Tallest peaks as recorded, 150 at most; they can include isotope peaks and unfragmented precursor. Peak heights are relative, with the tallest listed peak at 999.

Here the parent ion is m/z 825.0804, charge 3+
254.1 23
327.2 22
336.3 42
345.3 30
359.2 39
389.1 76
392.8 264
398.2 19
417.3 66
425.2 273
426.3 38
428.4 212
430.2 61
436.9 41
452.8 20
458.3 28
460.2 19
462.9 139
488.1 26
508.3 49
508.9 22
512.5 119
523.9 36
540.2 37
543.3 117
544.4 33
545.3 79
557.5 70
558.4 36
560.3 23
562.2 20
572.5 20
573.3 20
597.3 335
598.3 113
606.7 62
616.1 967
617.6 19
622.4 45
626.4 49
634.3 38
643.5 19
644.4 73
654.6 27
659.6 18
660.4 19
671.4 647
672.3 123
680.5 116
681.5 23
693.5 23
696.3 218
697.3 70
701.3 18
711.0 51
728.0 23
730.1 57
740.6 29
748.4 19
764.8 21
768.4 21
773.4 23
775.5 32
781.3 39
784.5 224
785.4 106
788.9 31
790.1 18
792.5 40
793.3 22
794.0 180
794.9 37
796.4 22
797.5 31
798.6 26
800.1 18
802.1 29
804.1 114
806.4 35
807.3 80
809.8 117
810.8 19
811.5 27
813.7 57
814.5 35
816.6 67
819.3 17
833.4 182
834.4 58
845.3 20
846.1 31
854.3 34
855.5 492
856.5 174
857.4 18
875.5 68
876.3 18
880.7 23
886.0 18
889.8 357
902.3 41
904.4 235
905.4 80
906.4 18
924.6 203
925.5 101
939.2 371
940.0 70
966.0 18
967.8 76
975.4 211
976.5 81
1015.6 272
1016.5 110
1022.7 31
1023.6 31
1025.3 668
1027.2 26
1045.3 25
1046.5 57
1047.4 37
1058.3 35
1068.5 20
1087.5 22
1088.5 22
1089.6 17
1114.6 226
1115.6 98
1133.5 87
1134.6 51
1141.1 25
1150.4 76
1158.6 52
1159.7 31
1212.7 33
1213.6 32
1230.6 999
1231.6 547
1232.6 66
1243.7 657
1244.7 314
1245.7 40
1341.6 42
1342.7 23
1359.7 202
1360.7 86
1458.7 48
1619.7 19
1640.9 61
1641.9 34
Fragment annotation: 1230.6 is y(12), 616.1 is y(12) 2+, 1025.3 is b(18) 2+, 1243.7 is b(9), 671.4 is b(4), 1231.6 is y(12) isotope, 855.5 is b(6), 939.2 is b(16) 2+, 889.8 is b(15) 2+, 597.3 is y(5), 1244.7 is b(9) isotope, 425.2 is y(3), 1015.6 is b(7), 392.8 is b(5) 2+, 904.4 is y(8), 1114.6 is b(8), 784.5 is b(5), 696.3 is y(6), 428.4 is b(6) 2+, 975.4 is y(9), 1359.7 is y(13), 833.4 is y(7), 856.5 is b(6) isotope, 672.3 is b(4) isotope, 543.3 is b(3), 809.8 is y(15) 2+, 680.5 is y(13) 2+, 598.3 is y(5) isotope, 1016.5 is b(7) isotope, 1115.6 is b(8) isotope, 1133.5 is y(11), 1360.7 is y(13) isotope, 976.5 is y(9) isotope, 905.4 is y(8) isotope, 697.3 is y(6) isotope, 1640.9 is b(14), 430.2 is b(2), 834.4 is y(7) isotope, 1046.5 is y(10), 1134.6 is y(11) isotope, 1458.7 is y(14), 359.2 is b(1), 426.3 is y(3) isotope, 540.2 is y(4), 1047.4 is y(10) isotope, 523.9 is y(10) 2+, 1641.9 is b(14) isotope, 544.4 is b(3) isotope, 1068.5 is b(19) 2+
Sequence: [+229.1629]-EALQLAC[+57.0215]VEPSAAAHVGDSYR (99%)
Intensity explained: 72%; Cleavages seen: 19 of 20; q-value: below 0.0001; Neutral mass: 2472.219 Da; Residues whose order the peaks leave open: Y20-R21

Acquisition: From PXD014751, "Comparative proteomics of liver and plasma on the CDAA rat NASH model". Sample species: Rattus norvegicus. Conditions of this sample: strain: Han Wistar (RjHan:WI); time: 12 weeks on diet; diet: CDAA and CSAA animals mixed in one TMT plex. Enzyme: trypsin. Data were collected with CID fragmentation on Orbitrap Fusion Lumos. Expect fragment mass errors of up to 0.5 m/z.